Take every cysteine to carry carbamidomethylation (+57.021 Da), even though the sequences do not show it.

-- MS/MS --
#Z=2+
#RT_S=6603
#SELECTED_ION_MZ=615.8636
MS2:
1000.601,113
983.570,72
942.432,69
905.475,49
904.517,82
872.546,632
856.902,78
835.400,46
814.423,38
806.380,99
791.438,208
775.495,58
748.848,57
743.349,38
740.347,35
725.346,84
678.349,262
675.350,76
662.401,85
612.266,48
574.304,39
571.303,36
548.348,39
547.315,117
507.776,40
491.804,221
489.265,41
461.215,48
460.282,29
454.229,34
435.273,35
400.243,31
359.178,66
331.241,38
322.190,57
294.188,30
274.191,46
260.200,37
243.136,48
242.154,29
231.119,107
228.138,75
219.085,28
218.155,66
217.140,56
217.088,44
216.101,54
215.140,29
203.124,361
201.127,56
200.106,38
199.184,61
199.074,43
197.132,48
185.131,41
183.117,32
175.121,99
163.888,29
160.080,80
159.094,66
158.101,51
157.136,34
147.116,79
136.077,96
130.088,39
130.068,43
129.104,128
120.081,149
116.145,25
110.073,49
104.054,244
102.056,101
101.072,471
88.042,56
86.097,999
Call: MVQPINLIFR - 0.99
Mods: none | Precursor mass error: +14.0 ppm | Share of listed intensity explained: 50% | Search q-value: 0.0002 | Peptide ends: one end was not made by the enzyme | Stretches of unproven order: M1-V2, N6-L7
What each peak is:
- 175.121: y1
- 322.190: y2
- 435.273: y3
- 662.401: y5
- 775.495: y6
- 872.546: y7
- 1000.601: y8
- 231.119: b2
- 359.178: b3
- 983.570: y8-NH3
- 203.124: a2
- 228.138: VQ internal
- 86.097: immonium L/I
- 101.072: immonium Q
- 104.054: immonium M
- 120.081: immonium F

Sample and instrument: Taxon: Homo sapiens. Sample details: strain: HK-2; material: cells. The proteins had been digested by trypsin. These are HCD spectra acquired on Q Exactive.